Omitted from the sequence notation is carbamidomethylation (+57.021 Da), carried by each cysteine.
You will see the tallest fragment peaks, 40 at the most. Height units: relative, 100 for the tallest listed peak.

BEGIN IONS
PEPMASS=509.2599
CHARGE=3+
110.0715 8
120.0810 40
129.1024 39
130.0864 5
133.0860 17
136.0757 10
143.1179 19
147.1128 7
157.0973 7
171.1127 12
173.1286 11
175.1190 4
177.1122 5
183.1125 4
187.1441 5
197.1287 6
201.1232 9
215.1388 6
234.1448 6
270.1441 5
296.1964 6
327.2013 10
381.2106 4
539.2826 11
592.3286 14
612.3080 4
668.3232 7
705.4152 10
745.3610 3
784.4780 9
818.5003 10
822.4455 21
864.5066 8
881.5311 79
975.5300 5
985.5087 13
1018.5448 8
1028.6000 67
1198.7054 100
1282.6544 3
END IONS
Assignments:
147.11,y_1
234.14,y_2
381.21,y_3
539.28,y_5
270.14,y_5²⁺
668.32,y_6
745.36,b_7
129.10,y_1-H2O
130.09,y_1-NH3
120.08,immonium F
Sequence: FKNPSGNLESAFSK
Posterior probability: 0.90
Modified residues: none
Elemental formula: C68H104N18O22
Calculated mass: 1524.7573 Da
Matched intensity: 20%
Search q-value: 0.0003
Source protein: Uncharacterized protein (NEMVEDRAFT_v1g179187, A7RL17)
Location: 203-216
Species: Nematostella vectensis
Residues whose order the peaks leave open: F1-N7, S10-A11

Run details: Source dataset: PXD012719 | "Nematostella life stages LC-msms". The origin of the sample is Nematostella vectensis. Digestion of the proteins employed trypsin. The measurements were made on Q Exactive. Peaks come from MaxQuant's processed lists, in which most multiply charged fragments are given as 1+.